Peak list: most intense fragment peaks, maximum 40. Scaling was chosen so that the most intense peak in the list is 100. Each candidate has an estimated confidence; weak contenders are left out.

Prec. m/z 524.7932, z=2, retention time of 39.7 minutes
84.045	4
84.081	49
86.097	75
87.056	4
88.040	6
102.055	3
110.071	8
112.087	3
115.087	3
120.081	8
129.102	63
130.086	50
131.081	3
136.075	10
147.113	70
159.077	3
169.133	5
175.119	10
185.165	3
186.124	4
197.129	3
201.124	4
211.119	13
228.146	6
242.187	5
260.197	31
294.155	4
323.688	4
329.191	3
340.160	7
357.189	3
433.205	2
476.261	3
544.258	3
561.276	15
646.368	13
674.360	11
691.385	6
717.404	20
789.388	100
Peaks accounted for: 84.05 [imm. E-H2O], 84.08 [imm. K-NH3], 86.10 [imm. L/I], 88.04 [imm. D], 102.06 [imm. E], 112.09 [imm. R-NH3], 120.08 [imm. F], 129.10 [y1-H2O], 130.09 [y1-NH3], 147.11 [y1], 211.12 [b2-NH3], 228.15 [b2], 242.19 [y2-H2O], 260.20 [y2], 329.19 [a3], 340.16 [b3-NH3], 357.19 [b3], 433.21 [internal-FGLD], 544.26 [b5-NH3], 561.28 [b5], 646.37 [a6], 674.36 [b6], 789.39 [b7]
Possible sequences:
1. AREFGLDIK | 99%
Modified residues: none
Elemental formula: C47H77N13O14
Calculated mass: 1047.5713 Da
Explained intensity: 85%
Cleavages seen: 6 of 8
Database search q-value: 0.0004
Neutral mass: 1047.572 Da
Order not shown by the fragments: A1-R2, F4-G5

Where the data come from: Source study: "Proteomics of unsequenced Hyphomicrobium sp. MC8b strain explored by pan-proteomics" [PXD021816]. The sample is from Hyphomicrobium sp. MC8b. Sample conditions: strain: MC8b; material: cells; medium: mineral minimal medium; time: exponential phase; genome: PRJEB40967. Proteins were digested with trypsin. Run on Q Exactive HF.